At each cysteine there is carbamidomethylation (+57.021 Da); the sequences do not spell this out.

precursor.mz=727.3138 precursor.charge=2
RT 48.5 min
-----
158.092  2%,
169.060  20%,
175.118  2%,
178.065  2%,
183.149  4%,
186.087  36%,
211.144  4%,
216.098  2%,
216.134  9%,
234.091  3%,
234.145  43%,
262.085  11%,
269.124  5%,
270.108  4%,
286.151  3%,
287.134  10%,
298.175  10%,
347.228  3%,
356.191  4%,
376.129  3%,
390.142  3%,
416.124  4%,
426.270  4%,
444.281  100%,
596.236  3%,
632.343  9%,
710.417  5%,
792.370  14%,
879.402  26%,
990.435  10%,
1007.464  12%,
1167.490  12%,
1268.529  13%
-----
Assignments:
234.145 → y(2)
347.228 → y(3)
444.281 → y(4)
632.343 → y(6)
792.370 → y(7)
879.402 → y(8)
1007.464 → y(9)
1167.490 → y(10)
186.087 → b(2)
287.134 → b(3)
216.134 → y(2)-H2O
426.270 → y(4)-H2O
990.435 → y(9)-NH3
169.060 → b(2)-NH3
269.124 → b(3)-H2O
270.108 → b(3)-NH3
158.092 → a(2)
183.149 → int PL-CO
211.144 → int PL
216.098 → int QS
234.091 → int TC-CO
262.085 → int TC
298.175 → int PLS
376.129 → int CQS
390.142 → int QTC
Leading candidate: GQTCQSCGMPLSK
P(correct): 99%
Modified residues: only the fixed ones
Intensity explained: 91%
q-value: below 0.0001
Protein: Putative zinc ribbon domain-containing protein (SPO0961, Q5LUU1)
Taxon: Ruegeria pomeroyi
Neutral mass: 1452.613 Da
Order not fixed by the main ion series: G1-Q2, G8-M9, S12-K13

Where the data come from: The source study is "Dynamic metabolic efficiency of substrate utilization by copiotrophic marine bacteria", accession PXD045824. Species in the dataset: Alteromonas macleodii and Ruegeria pomeroyi DSS-3. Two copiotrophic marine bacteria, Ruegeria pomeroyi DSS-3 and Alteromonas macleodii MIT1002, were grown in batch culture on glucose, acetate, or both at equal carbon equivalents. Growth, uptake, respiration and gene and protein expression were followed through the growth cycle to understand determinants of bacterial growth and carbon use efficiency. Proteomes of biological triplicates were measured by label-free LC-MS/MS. Sample details: strain: DSS-3; material: cells; medium: acetate. The peptides result from digestion with trypsin. MS instrument: Orbitrap Fusion.